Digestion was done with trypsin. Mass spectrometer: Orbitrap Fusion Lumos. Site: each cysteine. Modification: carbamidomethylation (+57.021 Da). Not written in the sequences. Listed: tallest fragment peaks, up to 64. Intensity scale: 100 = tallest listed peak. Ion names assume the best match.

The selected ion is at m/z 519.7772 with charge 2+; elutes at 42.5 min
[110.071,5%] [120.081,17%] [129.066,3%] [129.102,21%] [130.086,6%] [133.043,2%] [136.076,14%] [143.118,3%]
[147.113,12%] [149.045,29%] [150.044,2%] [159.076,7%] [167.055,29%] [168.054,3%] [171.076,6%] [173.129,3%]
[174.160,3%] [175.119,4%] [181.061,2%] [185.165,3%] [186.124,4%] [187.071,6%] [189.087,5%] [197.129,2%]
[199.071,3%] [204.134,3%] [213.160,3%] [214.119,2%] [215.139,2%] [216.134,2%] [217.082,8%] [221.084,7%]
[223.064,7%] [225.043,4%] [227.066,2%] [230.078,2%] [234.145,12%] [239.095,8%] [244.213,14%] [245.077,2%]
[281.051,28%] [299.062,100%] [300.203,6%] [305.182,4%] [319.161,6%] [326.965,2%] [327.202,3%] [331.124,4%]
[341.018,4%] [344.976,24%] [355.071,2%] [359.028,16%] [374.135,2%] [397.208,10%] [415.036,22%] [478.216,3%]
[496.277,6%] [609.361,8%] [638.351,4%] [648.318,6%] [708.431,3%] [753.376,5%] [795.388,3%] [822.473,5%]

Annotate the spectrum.
147.113	y(1)
234.145	y(2)
397.208	y(3)
496.277	y(4)
609.361	y(5)
305.182	y(5)²⁺
708.431	y(6)
822.473	y(7)
217.082	b(2)
331.124	b(3)
129.102	y(1)-H2O
130.086	y(1)-NH3
216.134	y(2)-H2O
199.071	b(2)-H2O
189.087	a(2)
136.076	imm. Y

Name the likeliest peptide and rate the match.
TDNVLVYSK, very high, 99%

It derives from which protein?
Protein tyrosine kinase domain-containing protein (EHI_189290, C4M4M4), residues 1007 to 1015 (shared; other genes: 7).